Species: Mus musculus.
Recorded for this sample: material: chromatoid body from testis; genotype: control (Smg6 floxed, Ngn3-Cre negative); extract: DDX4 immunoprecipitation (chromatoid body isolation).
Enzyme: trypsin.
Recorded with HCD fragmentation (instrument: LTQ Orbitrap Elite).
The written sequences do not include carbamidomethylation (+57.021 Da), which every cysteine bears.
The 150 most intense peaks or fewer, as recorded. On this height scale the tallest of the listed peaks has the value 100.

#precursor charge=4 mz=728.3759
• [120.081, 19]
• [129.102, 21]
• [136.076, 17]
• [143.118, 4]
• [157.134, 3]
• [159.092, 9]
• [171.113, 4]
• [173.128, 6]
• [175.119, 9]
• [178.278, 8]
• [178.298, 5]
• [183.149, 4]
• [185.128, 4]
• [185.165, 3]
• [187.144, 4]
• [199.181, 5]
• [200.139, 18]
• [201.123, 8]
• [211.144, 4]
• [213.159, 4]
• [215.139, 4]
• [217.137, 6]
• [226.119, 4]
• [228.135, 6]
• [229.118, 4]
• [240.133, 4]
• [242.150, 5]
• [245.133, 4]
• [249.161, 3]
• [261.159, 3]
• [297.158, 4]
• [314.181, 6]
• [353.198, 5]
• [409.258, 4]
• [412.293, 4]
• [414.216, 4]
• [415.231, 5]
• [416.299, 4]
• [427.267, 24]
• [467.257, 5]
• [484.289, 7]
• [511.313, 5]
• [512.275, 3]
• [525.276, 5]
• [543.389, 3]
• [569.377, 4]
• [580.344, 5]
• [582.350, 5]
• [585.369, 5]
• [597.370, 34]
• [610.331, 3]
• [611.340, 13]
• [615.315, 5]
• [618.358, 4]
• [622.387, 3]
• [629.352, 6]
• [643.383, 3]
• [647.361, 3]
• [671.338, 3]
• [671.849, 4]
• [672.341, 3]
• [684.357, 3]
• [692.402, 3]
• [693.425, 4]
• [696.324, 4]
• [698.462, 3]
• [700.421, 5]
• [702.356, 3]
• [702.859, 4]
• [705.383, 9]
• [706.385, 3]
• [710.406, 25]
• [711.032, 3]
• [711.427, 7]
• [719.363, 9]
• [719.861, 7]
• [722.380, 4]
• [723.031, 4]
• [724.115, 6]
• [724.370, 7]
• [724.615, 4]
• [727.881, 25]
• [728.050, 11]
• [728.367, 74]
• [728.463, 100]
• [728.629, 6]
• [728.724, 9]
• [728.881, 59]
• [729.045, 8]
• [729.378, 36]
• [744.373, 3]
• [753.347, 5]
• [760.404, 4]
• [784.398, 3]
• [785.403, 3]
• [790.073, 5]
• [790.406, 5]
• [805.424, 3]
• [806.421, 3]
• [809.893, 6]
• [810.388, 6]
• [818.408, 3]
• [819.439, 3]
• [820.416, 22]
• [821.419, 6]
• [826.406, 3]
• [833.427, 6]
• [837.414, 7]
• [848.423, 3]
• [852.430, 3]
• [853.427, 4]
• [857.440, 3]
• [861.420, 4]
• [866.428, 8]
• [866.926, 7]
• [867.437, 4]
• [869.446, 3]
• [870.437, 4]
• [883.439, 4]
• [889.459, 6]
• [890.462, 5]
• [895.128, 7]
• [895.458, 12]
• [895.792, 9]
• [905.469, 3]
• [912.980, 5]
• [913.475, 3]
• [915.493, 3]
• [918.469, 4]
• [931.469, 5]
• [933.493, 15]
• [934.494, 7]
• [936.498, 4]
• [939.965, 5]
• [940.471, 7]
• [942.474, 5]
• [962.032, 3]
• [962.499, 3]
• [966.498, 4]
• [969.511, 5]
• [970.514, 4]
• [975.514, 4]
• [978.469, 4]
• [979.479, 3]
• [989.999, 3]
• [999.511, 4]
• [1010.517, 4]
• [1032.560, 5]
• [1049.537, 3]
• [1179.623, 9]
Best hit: NLWEHYYKDGQAIIFVIDSSDKLR, probability 99%
Modified residues: none
Monoisotopic mass: 2909.4712 Da
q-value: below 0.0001
Organism: Mus musculus
Residues whose order the peaks leave open: N1-L2, H5-A12, S20-D21, K22-L23
Peaks accounted for: 120.08 [imm. F] | 136.08 [imm. Y] | 159.09 [imm. W] | 175.12 [y1] | 200.14 [a2] | 228.14 [b2] | 353.20 [y6^2] | 414.22 [b3] | 416.30 [y3] | 467.26 [y8^2] | 618.36 [y5] | 705.38 [y6] | 706.39 [y6 13C] | 724.12 [precursor-17^4] | 724.37 [precursor-17^4 13C] | 724.62 [precursor-17^4 13C2] | 753.35 [b12^2] | 790.07 [y20^3] | 790.41 [y20^3 13C] | 809.89 [b13^2] | 810.39 [b13^2 13C] | 820.42 [y7] | 821.42 [y7 13C] | 857.44 [b14-18^2] | 866.43 [b14^2] | 866.93 [b14^2 13C] | 895.13 [y22^3] | 895.46 [y22^3 13C] | 895.79 [y22^3 13C2] | 915.49 [y8-18] | 933.49 [y8] | 934.49 [y8 13C] | 939.97 [b15^2] | 940.47 [b15^2 13C] | 1032.56 [y9] | 1179.62 [y10]